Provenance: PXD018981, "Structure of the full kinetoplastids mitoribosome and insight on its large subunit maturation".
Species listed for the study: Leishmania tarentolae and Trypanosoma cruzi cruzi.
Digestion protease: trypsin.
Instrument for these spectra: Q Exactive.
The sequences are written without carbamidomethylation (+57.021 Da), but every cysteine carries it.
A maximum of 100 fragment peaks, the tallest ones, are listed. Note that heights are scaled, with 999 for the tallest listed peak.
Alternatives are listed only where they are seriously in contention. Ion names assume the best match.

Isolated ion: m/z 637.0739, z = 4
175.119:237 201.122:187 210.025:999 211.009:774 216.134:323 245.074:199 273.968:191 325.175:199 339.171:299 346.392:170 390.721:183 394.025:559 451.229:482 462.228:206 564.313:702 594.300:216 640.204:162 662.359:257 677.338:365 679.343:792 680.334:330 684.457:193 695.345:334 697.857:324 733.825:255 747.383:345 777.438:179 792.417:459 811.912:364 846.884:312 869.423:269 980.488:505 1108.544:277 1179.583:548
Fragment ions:
mz,ion
175.12,y1
216.13,int. SK
245.07,int. DE
339.17,b6-18^2
451.23,y3
462.23,b8^2
564.31,y4
594.30,b5
677.34,b6-18
679.34,y5
695.35,b6
697.86,y12^2
747.38,y13^2
792.42,y6
811.91,b15^2
869.42,y15^2
980.49,y8
1108.54,y9
1179.58,y10
Assignment: KHAQETLDEVSKAQGMLDLFER
Assignment confidence: near certain, 99%
Alternatives: none close
Chemical formula: C109H177N31O37S | Theoretical neutral mass: 2544.2642 Da | Error: +0.9 ppm | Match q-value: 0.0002 | Precursor neutral mass: 2544.266 Da